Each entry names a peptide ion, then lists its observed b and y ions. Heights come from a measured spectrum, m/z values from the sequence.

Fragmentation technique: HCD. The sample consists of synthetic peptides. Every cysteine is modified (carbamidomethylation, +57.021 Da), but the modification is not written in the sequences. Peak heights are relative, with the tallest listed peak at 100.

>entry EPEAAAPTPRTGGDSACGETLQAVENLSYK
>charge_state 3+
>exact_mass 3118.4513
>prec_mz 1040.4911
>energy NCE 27
#Mass | Relative | assignment
147.113 | 4 | y1
227.103 | 4 | b2
310.176 | 3 | y2
397.208 | 9 | y3
427.182 | 3 | b4
498.219 | 10 | b5
510.292 | 4 | y4
569.257 | 16 | b6
624.335 | 9 | y5
753.378 | 16 | y6
806.388 | 3 | y14^2
852.446 | 19 | y7
923.483 | 28 | y8
978.424 | 2 | b20^2
1051.542 | 21 | y9
1164.626 | 10 | y10
1177.058 | 13 | y22^2
1265.674 | 11 | y11
1276.108 | 100 | y24^2
1311.627 | 24 | y25^2
1347.145 | 10 | y26^2
1350.628 | 3 | b14
1382.664 | 7 | y27^2
1394.716 | 2 | y12
1451.738 | 7 | y13
1769.837 | 4 | y16

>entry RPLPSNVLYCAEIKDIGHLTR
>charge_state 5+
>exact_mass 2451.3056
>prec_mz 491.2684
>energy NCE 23
#Mass | Relative | assignment
175.119 | 1 | y1
232.653 | 2 | b4^2
254.161 | 13 | b2
263.658 | 2 | y4^2
276.167 | 3 | y2
333.190 | 5 | b6^2
348.711 | 7 | y6^2
351.545 | 2 | y9^3
367.245 | 19 | b3
382.724 | 10 | b7^2
389.251 | 3 | y3
439.266 | 2 | b8^2
470.272 | 3 | y8^2
471.582 | 18 | y12^3
525.936 | 100 | y13^3
526.814 | 6 | y9^2
551.330 | 7 | b5
563.631 | 87 | y14^3
583.331 | 5 | y5
591.336 | 5 | y10^2
596.654 | 10 | y15^3
626.854 | 23 | y11^2
634.668 | 2 | y16^3
636.332 | 3 | b11^2
665.373 | 51 | b6
696.415 | 2 | y6
706.869 | 32 | y12^2
764.441 | 17 | b7
788.401 | 17 | y13^2
811.442 | 2 | y7
844.943 | 6 | y14^2

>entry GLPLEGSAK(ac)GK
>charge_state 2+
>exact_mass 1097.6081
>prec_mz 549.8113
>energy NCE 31
#Mass | Relative | assignment
147.113 | 1 | y1
171.113 | 3 | b2
204.134 | 3 | y2
268.166 | 3 | b3
374.240 | 4 | y3
416.232 | 2 | y8^2
445.277 | 3 | y4
464.759 | 100 | y9^2
510.292 | 1 | b5
532.309 | 4 | y5
589.330 | 25 | y6
718.373 | 51 | y7
725.383 | 1 | b8
831.457 | 23 | y8
928.510 | 15 | y9

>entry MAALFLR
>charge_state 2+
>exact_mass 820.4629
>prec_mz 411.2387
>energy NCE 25
#Mass | Relative | assignment
175.119 | 4 | y1
203.085 | 37 | b2
274.122 | 19 | b3
274.681 | 1 | y4^2
288.203 | 4 | y2
435.271 | 23 | y3
548.355 | 27 | y4
619.393 | 100 | y5
690.430 | 66 | y6

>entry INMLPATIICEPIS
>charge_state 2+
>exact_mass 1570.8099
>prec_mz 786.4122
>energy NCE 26
#Mass | Relative | assignment
106.050 | 2 | y1
219.134 | 5 | y2
228.134 | 34 | b2
316.187 | 100 | y3
359.175 | 96 | b3
445.229 | 17 | y4
472.259 | 44 | b4
605.260 | 23 | y5
640.349 | 6 | b6
718.344 | 43 | y6
741.396 | 24 | b7
831.428 | 12 | y7
854.480 | 33 | b8
967.565 | 17 | b9
1100.566 | 65 | y10
1256.638 | 32 | b11

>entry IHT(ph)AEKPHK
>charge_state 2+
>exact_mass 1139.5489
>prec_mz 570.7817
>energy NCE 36
#Mass | Relative | assignment
147.113 | 11 | y1
251.150 | 100 | b2
284.172 | 10 | y2
381.224 | 59 | y3
432.164 | 3 | b3
514.240 | 16 | y8^2
638.362 | 7 | y5
709.399 | 21 | y6
890.413 | 3 | y7

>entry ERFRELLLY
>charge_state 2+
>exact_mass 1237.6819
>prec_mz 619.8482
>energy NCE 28
#Mass | Relative | assignment
182.081 | 17 | y1
286.151 | 7 | b2
295.165 | 25 | y2
359.685 | 15 | b5^2
416.227 | 10 | b6^2
472.769 | 25 | b7^2
529.311 | 67 | b8^2
555.327 | 100 | y8^2
589.320 | 5 | b4
718.363 | 2 | b5
806.477 | 3 | y6
944.531 | 2 | b7
953.545 | 13 | y7

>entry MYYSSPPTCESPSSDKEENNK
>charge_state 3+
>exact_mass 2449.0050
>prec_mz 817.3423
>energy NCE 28
#Mass | Relative | assignment
261.156 | 2 | y2
295.111 | 25 | b2
375.199 | 3 | y3
458.174 | 7 | b3
504.241 | 2 | y4
574.265 | 1 | y10^2
617.781 | 1 | y11^2
633.284 | 3 | y5
761.379 | 4 | y6
762.318 | 1 | y13^2
812.841 | 2 | y14^2
861.368 | 12 | y15^2
909.894 | 100 | y16^2
953.410 | 14 | y17^2
996.926 | 11 | y18^2
1078.458 | 14 | y19^2
1147.523 | 8 | y10
1159.990 | 1 | y20^2
1234.555 | 4 | y11
1363.597 | 2 | y12
1523.628 | 1 | y13
1721.728 | 3 | y15

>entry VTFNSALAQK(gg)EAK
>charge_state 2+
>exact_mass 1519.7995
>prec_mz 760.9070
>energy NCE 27
#Mass | Relative | assignment
147.113 | 13 | y1
201.123 | 21 | b2
218.150 | 14 | y2
347.193 | 13 | y3
348.192 | 2 | b3
462.235 | 10 | b4
530.293 | 5 | y9^2
549.267 | 10 | b5
587.315 | 16 | y10^2
587.814 | 2 | b10^2
589.330 | 26 | y4
620.304 | 11 | b6
652.336 | 20 | b11^2
660.849 | 54 | y11^2
711.373 | 23 | y12^2
717.389 | 39 | y5
733.388 | 10 | b7
788.426 | 100 | y6
804.425 | 4 | b8
901.510 | 87 | y7
972.547 | 62 | y8
1059.579 | 67 | y9
1173.622 | 49 | y10
1174.621 | 20 | b10
1303.664 | 12 | b11
1320.691 | 29 | y11
1374.701 | 3 | b12